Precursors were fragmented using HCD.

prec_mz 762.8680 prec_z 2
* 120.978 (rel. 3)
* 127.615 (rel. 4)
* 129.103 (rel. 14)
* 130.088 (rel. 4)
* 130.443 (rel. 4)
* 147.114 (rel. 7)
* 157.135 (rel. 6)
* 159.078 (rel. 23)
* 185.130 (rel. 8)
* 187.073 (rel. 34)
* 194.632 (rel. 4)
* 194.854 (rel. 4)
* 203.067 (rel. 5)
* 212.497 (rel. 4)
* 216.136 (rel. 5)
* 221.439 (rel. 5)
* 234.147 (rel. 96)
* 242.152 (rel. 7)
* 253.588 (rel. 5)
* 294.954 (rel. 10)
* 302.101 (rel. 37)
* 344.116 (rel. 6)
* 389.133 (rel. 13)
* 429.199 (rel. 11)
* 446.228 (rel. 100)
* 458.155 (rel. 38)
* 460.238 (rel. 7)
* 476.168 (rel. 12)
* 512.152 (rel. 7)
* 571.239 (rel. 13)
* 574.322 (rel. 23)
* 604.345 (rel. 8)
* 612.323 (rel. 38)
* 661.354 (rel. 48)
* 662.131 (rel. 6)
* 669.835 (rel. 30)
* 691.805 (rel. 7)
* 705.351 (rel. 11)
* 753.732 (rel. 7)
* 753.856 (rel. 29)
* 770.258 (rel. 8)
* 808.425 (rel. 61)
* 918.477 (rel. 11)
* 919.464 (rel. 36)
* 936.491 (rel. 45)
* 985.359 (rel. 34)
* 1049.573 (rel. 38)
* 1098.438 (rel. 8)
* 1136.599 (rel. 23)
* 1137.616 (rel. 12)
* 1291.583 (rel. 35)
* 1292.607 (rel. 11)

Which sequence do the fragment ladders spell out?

A precursor at m/z 762.8680 with charge 2+ means a neutral mass of 1523.721 Da.

Take water plus a proton (19.018) as the start and read the y series from the C-terminus:
y1 147.114: +128.096 = K
y2 234.147: +87.033 = S
y4 446.228: +212.081 = a gap consistent with D + P
y5 574.322: +128.094 = K
y6 661.354: +87.032 = S
y7 808.425: +147.071 = F
y8 936.491: +128.066 = Q
y9 1049.573: +113.082 = L/I
y10 1136.599: +87.026 = S
From the final y ion to the whole peptide (MH+): 388.13 = an unresolved gap

b ions in order from the N-terminus, measured from a proton (1.007):
b? 187.073: +186.066 = a gap consistent with W, or A + D, or E + G
b? 302.101: +115.028 = D
b? 389.133: +87.032 = S
b? 476.168: +87.035 = S
b? 1291.583: +815.415 = an unresolved gap
From the end of the b ladder to the whole peptide (MH+, less water): 215.14 = a gap consistent with K + S

Partial sequence: {186.066}DSSLQFSK{212.081}SK. L stands for leucine or isoleucine, which have the same mass.

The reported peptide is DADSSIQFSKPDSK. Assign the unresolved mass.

DA accounts for the 186.066 gap (calc. 186.064).
PD accounts for the 212.081 gap (calc. 212.080).
Total: 1523.710 Da calculated, 1523.721 Da from the precursor.

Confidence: 99%
Interpreted peaks: y1-18 = 129.103 | y1-17 = 130.088 | y1 = 147.114 | a2 = 159.078 | b2 = 187.073 | internal DS = 203.067 | y2-18 = 216.136 | y2 = 234.147 | internal IQ = 242.152 | b3 = 302.101 | b4 = 389.133 | y4-17 = 429.199 | y4 = 446.228 | b5-18 = 458.155 | y8-17(2+) = 460.238 | b5 = 476.168 | b6-18 = 571.239 | y5 = 574.322 | y11(2+) = 612.323 | y6 = 661.354 | y12(2+) = 669.835 | y13(2+) = 705.351 | prec-18(2+) = 753.856 | y7 = 808.425 | y8-18 = 918.477 | y8-17 = 919.464 | y8 = 936.491 | y9 = 1049.573 | y10 = 1136.599 | b12 = 1291.583